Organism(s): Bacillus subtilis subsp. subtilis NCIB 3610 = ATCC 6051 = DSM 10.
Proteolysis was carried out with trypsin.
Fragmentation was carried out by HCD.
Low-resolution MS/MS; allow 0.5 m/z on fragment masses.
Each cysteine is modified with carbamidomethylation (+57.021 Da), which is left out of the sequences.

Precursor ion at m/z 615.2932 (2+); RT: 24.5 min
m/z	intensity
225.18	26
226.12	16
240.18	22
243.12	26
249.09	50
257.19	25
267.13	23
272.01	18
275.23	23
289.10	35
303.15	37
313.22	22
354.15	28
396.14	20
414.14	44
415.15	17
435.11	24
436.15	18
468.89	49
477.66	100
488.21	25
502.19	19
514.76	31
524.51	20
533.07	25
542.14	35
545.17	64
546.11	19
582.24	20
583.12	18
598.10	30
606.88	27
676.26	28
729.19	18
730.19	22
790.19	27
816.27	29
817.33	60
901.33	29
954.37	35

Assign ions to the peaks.
y2 (275.23), y3 (435.11), y4 (582.24), y5 (729.19), y6 (816.27), y7^2+ (477.66), b3 (414.14), y2-18 (257.19), b3-18 (396.14), a2 (249.09), y8^2+ or b8^2+ (542.14), b3 isotope (415.15)

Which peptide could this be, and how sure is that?
FEHSFFCKK
Probability correct: 99%

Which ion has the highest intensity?
The annotation at m/z 477.66 is y7^2+, which stands for the last 7 residues (HSFFCKK), charge 2+.